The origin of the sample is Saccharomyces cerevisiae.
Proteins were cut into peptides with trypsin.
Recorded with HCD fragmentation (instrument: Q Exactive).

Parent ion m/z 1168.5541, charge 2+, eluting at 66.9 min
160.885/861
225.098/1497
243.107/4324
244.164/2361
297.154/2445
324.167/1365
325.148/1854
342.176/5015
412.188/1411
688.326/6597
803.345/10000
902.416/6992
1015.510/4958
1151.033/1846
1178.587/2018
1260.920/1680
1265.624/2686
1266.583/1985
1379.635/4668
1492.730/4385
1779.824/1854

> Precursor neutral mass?
That works out to 2335.094 Da: (m/z − 1.00728) × 2.

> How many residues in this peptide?
21 residues long.

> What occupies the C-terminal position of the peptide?
Lysine, i.e. K.

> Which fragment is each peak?
244.164  y2 +PK
688.326  y6
803.345  y7 +D
902.416  y8 +V
1015.510  y9 +L
1178.587  y10 +Y
1265.624  y11 +S
1379.635  y12 +N
1492.730  y13 +L
1779.824  y16 +GTE
243.107  b2 +QN
342.176  b3 +V
225.098  b2-18
324.167  b3-18
325.148  b3-17
412.188  b4-17

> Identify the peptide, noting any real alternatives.
- QNVSQGTELNSYLVDNNDTPK (confidence 99%)

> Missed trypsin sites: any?
No, none.

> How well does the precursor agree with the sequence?
Against the calculated m/z of 1168.5537, the error is +0.4 ppm.

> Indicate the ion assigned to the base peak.
m/z 803.345, ion y7, the last 7 residues (DNNDTPK), charge 1+.

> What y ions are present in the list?
y2, y6, y7, y8, y9, y10, y11, y12, y13 and y16.